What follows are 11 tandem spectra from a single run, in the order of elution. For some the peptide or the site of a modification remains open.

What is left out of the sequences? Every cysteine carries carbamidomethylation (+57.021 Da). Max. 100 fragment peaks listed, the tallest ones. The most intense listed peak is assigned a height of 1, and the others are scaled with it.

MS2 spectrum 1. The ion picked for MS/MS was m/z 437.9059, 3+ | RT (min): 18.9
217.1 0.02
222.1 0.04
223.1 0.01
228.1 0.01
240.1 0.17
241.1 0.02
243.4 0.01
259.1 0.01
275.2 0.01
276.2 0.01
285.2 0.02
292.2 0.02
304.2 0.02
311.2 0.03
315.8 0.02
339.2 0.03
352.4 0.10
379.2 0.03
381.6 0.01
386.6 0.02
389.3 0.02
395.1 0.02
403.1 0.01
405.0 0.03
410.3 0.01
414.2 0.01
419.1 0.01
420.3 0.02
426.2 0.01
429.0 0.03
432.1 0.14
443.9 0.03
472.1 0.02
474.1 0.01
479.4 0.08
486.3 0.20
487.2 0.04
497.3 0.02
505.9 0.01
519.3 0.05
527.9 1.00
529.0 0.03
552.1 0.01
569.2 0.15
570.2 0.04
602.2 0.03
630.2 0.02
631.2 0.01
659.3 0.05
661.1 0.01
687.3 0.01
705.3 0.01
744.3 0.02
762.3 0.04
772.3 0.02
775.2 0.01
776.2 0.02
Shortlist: {"EKPAERDPLTR": "confident"}
PTMs: none
Theoretical neutral mass: 1310.6943 Da
Precursor mass error: +1.2 ppm
Organism: Bacillus subtilis
Ion assignments:
mz,ion
240.1,b2-H2O
352.4,y9+++
379.2,y6++
432.1,precursor-H2O+++
443.9,y7++
479.4,y8++
486.3,y4
487.2,y4 13C
527.9,y9++
569.2,b10++

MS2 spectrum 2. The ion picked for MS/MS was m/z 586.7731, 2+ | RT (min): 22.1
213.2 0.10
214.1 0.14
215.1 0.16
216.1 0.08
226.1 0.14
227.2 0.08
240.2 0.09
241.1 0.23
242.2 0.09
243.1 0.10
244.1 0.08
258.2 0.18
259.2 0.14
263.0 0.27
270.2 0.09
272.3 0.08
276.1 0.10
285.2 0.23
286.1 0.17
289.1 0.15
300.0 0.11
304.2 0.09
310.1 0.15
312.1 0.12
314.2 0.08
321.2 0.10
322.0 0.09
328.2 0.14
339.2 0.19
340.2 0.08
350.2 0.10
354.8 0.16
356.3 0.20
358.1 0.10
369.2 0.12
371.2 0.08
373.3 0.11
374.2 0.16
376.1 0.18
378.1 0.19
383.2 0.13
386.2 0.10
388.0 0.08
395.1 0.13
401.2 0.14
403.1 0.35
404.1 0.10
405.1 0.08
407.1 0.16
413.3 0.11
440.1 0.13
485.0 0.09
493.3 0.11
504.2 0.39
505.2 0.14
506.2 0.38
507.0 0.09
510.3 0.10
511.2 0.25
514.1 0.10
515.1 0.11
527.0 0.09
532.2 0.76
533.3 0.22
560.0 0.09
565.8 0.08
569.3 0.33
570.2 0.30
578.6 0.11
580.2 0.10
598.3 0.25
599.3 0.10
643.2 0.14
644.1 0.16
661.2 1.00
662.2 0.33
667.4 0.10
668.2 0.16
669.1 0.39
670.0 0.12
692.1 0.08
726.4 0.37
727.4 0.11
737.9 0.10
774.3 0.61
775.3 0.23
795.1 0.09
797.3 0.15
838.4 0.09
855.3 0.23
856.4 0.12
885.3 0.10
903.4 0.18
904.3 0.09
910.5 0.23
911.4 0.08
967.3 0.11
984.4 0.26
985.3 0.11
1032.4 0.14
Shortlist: {"[-17.0265]-QEHQYPPYK": "fairly confident"}
PTMs: cyclisation to pyroglutamate on the N-terminus
Theoretical neutral mass: 1171.5298 Da
Precursor mass error: +1.6 ppm
Organism: Bacillus subtilis
Ion assignments:
mz,ion
213.2,a2
241.1,b2
310.1,y2
378.1,b3
504.2,y4
505.2,y4 13C
506.2,b4
507.0,b4 13C
667.4,y5

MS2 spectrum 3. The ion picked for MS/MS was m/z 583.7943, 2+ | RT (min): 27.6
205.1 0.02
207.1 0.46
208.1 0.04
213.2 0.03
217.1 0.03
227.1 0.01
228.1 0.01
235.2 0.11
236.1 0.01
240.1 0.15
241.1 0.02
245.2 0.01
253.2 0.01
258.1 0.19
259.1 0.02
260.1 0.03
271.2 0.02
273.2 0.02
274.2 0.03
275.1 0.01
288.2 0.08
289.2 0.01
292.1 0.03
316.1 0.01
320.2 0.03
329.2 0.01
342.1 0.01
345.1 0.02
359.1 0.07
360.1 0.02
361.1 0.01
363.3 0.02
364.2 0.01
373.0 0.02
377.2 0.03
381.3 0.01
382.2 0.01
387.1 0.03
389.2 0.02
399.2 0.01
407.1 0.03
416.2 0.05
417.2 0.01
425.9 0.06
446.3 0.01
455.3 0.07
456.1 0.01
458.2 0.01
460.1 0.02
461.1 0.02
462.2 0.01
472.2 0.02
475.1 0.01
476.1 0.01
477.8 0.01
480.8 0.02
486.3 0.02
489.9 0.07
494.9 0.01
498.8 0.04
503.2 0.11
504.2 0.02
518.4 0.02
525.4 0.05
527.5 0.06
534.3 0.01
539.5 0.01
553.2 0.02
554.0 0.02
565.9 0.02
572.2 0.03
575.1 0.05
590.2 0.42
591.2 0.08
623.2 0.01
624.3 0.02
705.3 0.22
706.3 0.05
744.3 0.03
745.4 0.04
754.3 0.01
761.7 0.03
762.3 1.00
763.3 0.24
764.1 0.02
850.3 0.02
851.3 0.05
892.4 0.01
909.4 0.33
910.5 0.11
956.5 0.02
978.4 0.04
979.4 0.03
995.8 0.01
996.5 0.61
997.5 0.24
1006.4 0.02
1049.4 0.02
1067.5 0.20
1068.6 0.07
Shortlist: {"VASFGDSSQLR": "confident"}
PTMs: none
Theoretical neutral mass: 1165.5728 Da
Precursor mass error: +1.1 ppm
Organism: Bacillus subtilis
Ion assignments:
mz,ion
240.1,b3-H2O
258.1,b3
288.2,y2
377.2,a4
387.1,b4-H2O
416.2,y3
417.2,y3 13C
455.3,y8++
498.8,y9++
503.2,y4
504.2,y4 13C
572.2,y5-H2O
590.2,y5
591.2,y5 13C
705.3,y6
706.3,y6 13C
744.3,y7-H2O
745.4,y7-NH3
762.3,y7
763.3,y7 13C
909.4,y8
910.5,y8 13C
978.4,y9-H2O
996.5,y9
997.5,y9 13C
1067.5,y10
1068.6,y10 13C

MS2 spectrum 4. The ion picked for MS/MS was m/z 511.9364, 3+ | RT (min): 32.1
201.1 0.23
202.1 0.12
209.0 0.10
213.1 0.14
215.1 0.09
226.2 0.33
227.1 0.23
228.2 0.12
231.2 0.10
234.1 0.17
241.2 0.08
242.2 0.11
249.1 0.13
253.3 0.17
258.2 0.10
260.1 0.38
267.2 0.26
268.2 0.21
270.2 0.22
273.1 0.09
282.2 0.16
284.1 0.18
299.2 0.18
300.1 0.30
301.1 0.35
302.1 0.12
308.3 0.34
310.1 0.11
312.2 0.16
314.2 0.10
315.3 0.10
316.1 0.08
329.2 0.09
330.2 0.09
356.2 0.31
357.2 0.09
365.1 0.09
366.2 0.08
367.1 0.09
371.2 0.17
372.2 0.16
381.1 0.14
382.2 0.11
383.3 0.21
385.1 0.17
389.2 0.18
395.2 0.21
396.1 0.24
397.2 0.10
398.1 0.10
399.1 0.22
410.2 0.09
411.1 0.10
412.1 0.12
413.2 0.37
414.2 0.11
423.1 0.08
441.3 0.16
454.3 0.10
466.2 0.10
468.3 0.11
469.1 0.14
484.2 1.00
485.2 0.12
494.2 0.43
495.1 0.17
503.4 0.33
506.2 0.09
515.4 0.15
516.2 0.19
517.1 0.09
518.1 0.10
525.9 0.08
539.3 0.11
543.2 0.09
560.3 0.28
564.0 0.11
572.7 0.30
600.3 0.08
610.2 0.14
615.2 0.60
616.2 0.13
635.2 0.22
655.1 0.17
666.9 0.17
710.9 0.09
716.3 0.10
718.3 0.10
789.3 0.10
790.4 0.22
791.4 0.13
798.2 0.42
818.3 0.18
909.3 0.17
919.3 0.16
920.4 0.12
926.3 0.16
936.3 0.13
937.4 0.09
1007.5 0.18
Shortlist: {"LLYHAGYTPEEIK": "confident"}
PTMs: none
Theoretical neutral mass: 1532.7875 Da
Precursor mass error: -0.1 ppm
Organism: Bacillus subtilis
Ion assignments:
mz,ion
260.1,y2
308.3,y5++
389.2,y3
518.1,y4
572.7,y10++
615.2,y5
616.2,y5 13C
710.9,y12++
716.3,y6
818.3,b7
936.3,y8
937.4,y8 13C
1007.5,y9

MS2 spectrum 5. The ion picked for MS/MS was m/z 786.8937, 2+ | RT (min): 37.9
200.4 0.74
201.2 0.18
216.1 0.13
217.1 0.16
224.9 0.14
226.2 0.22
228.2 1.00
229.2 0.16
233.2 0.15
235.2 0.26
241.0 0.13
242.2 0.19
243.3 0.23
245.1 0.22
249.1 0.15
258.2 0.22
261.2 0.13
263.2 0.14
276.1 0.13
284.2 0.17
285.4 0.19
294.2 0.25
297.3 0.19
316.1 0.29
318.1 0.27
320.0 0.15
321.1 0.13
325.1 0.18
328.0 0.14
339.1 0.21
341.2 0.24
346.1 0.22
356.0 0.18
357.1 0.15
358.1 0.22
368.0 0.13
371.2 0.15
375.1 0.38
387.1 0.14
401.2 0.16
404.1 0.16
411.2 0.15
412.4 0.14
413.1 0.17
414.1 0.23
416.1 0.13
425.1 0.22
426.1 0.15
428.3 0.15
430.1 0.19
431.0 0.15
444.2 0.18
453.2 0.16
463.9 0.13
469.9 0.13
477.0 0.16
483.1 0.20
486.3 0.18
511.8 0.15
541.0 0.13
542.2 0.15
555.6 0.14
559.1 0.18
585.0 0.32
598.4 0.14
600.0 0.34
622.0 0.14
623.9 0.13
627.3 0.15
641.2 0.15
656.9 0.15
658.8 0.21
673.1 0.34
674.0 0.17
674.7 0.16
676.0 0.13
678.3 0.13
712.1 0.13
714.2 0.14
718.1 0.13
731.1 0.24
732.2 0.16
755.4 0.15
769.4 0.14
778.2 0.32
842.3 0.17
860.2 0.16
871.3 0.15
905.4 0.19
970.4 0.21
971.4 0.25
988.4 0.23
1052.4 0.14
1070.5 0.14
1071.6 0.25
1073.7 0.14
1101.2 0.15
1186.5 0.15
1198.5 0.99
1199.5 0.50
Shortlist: {"NIFPIQEGDQHFK": "confident"}
PTMs: none
Theoretical neutral mass: 1571.7732 Da
Precursor mass error: -0.3 ppm
Organism: Bacillus subtilis
Ion assignments:
mz,ion
200.4,a2
228.2,b2
294.2,y2
358.1,b3-NH3
375.1,b3
444.2,a4
559.1,y4
600.0,y10++
673.1,y11++
731.1,y6
778.2,precursor-H2O++
842.3,b7 or y7-H2O
860.2,y7
988.4,y8
1198.5,y10
1199.5,y10 13C

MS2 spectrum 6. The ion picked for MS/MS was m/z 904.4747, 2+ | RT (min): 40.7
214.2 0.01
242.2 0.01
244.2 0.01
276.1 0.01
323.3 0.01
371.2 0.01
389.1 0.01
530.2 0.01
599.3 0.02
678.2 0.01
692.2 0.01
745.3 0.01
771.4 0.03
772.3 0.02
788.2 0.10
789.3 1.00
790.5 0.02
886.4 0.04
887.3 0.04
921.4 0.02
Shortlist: {"QLFQPWSPPKPEEPK": "fairly confident"}
PTMs: none
Theoretical neutral mass: 1806.9305 Da
Precursor mass error: +2.4 ppm
Organism: Bacillus subtilis
Ion assignments:
mz,ion
599.3,y5
921.4,y8

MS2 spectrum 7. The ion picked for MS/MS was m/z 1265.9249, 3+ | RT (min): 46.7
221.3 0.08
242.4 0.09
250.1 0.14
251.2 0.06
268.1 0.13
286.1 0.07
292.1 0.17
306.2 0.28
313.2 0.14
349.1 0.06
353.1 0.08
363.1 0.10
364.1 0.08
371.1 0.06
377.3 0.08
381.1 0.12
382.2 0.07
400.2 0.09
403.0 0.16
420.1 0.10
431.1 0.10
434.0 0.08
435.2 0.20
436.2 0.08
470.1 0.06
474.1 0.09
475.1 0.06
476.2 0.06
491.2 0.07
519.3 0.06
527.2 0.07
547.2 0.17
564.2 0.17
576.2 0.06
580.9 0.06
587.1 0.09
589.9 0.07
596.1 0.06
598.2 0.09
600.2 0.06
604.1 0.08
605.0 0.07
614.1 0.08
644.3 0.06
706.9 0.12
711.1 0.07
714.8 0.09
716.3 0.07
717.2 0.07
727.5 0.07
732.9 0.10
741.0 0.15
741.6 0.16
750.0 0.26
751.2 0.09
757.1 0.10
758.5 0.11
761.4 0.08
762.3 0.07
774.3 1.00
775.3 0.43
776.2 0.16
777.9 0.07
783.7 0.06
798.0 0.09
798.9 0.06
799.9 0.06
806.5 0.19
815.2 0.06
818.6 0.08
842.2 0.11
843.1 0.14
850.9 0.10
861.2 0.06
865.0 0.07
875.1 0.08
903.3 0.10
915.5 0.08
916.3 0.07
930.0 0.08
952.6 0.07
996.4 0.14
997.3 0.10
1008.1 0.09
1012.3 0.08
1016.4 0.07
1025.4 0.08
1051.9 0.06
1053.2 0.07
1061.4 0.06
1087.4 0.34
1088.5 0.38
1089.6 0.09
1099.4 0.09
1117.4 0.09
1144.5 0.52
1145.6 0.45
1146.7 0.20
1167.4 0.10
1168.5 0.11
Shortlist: {"AM[+15.9949]TNLASHSTSNPTSIAQYGAIAAYNGPSEPLEEMR": "fairly confident"}
PTMs: oxidation on M2
Theoretical neutral mass: 3794.7516 Da
Precursor mass error: +0.3 ppm
Organism: Bacillus subtilis
Ion assignments:
mz,ion
292.1,a3
306.2,y2
435.2,y3
436.2,y3 13C
547.2,b5
564.2,y4
600.2,b6-H2O
774.3,y6
775.3,y6 13C
850.9,b17++
903.3,y7
996.4,b19++
1087.4,y9
1099.4,b11-H2O
1117.4,b11
1144.5,y10
1145.6,y10 13C

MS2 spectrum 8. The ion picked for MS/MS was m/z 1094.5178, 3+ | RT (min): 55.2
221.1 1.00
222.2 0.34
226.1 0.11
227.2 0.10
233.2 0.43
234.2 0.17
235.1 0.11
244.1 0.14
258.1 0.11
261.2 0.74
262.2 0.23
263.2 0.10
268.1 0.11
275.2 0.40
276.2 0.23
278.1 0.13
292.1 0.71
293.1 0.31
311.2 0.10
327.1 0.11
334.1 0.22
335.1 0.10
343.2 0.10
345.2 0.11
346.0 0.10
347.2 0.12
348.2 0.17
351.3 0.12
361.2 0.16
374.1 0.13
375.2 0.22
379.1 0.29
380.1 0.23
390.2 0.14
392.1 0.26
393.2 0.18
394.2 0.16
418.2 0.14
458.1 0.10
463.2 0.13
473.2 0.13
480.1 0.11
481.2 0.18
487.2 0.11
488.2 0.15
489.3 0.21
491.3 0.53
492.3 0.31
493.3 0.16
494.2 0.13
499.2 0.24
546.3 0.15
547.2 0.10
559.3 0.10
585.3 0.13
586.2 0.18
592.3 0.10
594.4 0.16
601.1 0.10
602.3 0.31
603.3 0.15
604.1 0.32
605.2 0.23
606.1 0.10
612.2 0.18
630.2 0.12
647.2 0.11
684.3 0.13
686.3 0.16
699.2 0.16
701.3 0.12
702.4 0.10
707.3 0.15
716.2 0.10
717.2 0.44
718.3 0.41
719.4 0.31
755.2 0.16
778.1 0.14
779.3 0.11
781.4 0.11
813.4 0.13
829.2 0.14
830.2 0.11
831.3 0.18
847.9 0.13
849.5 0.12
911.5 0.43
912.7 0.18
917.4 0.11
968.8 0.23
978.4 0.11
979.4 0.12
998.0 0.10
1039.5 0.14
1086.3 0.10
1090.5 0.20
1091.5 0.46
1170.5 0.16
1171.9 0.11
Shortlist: {"MNTYHPFSLTTPSTLMIQDWAQTNQNNK": "fairly confident"}
PTMs: none
Theoretical neutral mass: 3280.5281 Da
Precursor mass error: +1.0 ppm
Organism: Bacillus subtilis
Ion assignments:
mz,ion
261.2,y2
347.2,b3
375.2,y3
546.3,b9++
647.2,b5
917.4,y8
978.4,b8
1091.5,b9

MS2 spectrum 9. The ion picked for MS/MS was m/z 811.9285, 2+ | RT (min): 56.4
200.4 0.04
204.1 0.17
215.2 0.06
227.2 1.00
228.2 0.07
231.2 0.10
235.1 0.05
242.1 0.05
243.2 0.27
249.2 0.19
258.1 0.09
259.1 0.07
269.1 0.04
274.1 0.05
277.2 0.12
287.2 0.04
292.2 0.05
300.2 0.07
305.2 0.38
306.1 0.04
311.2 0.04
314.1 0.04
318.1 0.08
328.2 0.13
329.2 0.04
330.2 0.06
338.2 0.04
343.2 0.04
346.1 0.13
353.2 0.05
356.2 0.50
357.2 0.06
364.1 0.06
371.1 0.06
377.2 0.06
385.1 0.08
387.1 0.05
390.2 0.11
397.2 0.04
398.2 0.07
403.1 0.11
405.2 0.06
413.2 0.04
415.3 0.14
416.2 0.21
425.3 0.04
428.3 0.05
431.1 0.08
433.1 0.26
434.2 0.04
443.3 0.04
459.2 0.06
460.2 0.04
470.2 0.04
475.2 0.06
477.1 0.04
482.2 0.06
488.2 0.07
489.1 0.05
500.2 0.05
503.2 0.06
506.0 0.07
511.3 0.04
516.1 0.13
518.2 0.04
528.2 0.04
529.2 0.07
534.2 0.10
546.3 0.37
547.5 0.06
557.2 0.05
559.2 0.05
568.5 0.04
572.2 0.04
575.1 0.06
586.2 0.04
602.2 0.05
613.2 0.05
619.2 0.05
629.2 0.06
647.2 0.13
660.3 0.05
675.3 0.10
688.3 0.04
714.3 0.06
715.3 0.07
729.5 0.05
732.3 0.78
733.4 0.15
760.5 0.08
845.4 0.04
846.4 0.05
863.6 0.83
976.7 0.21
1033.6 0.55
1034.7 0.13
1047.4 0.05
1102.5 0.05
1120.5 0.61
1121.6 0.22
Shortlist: {"LLEFSGLMGELQTGK": "confident"}
PTMs: none
Theoretical neutral mass: 1621.8385 Da
Precursor mass error: +2.4 ppm
Organism: Bacillus subtilis
Ion assignments:
mz,ion
204.1,y2
227.2,b2
287.2,y3-H2O
305.2,y3
328.2,a3
338.2,b3-H2O
356.2,b3
357.2,b3 13C
415.3,y4-H2O
416.2,y4-NH3
433.1,y4
434.2,y4 13C
503.2,b4
546.3,y5
572.2,b5-H2O
647.2,b6
675.3,y6
715.3,y7-NH3
732.3,y7
733.4,y7 13C
760.5,b7
845.4,y8-H2O
846.4,y8-NH3
863.6,y8
976.7,y9
1033.6,y10
1034.7,y10 13C
1102.5,y11-H2O
1120.5,y11
1121.6,y11 13C

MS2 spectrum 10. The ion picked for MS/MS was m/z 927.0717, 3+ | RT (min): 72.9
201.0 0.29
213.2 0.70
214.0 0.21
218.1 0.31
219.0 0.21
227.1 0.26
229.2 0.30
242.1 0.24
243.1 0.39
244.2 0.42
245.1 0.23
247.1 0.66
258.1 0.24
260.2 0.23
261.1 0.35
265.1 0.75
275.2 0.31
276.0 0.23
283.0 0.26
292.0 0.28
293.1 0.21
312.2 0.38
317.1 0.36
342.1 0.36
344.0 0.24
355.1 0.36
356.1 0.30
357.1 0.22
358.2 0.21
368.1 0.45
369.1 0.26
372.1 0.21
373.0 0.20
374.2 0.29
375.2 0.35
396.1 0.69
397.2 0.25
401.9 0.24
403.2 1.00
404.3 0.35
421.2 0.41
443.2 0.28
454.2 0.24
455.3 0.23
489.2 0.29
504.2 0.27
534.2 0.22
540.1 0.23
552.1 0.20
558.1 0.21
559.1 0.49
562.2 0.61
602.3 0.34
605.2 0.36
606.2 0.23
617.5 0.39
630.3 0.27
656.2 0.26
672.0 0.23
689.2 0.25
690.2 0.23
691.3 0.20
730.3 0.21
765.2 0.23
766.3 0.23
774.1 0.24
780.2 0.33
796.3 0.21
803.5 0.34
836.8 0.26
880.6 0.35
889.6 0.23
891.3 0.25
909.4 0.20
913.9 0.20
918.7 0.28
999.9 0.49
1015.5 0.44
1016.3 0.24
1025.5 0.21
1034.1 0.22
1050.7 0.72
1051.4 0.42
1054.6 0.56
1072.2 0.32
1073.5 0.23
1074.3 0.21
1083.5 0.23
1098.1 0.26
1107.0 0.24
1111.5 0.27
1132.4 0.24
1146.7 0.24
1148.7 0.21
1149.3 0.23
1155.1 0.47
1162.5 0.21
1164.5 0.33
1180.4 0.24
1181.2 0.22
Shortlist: {"EYQMEGFAM[+15.9949]FEHMIESIEDEVAK": "tentative", "EYQMEGFAMFEHM[+15.9949]IESIEDEVAK": "tentative"}
The peaks do not settle the modification site.
Organism: Bacillus subtilis
Ion assignments under the best match:
mz,ion
218.1,y2
265.1,a2
317.1,y3
421.2,b3
534.2,b4-H2O
552.1,b4
803.5,y7
1132.4,y10

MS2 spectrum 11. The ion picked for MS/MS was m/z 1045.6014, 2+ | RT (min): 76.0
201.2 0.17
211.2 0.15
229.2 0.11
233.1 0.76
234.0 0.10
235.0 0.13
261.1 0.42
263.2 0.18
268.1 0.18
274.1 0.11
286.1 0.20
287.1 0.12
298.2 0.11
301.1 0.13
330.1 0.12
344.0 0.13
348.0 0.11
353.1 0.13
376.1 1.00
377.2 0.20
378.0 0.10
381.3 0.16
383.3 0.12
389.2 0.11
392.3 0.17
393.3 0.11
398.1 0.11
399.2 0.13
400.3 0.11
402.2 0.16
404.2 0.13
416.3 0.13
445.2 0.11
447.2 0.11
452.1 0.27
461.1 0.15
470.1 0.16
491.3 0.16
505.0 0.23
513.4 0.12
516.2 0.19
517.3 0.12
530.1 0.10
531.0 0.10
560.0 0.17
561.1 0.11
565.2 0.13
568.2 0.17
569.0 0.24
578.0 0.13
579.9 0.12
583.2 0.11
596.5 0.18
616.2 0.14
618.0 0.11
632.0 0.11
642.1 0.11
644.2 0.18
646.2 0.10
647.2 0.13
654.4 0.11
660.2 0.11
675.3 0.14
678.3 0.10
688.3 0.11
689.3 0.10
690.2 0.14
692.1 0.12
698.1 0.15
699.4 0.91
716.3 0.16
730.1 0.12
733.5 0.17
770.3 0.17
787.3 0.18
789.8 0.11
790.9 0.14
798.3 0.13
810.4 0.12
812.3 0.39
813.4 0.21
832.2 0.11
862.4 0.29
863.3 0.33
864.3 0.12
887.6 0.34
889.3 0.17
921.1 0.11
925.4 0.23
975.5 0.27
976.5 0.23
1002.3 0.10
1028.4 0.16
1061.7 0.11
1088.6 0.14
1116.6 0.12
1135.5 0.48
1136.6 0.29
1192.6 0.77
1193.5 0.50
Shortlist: {"IGFPTSLASQLLPTVISAFK": "fairly confident"}
PTMs: none
Theoretical neutral mass: 2089.1823 Da
Precursor mass error: +2.8 ppm
Organism: Bacillus subtilis
Ion assignments:
mz,ion
452.1,y4
516.2,b5
565.2,y5
688.3,a7
716.3,b7
787.3,b8
862.4,y8
975.5,y9
1088.6,y10

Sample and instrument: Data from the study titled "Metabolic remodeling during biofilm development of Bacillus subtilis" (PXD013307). In terms of species, the sample is from Bacillus subtilis subsp. subtilis NCIB 3610 = ATCC 6051 = DSM 10. Sample conditions: strain: NCIB 3610; material: pellicle biofilm cells; time: 28 h. Digested with trypsin. The experiment used HCD for fragmentation. Low-resolution MS/MS; allow 0.5 m/z on fragment masses.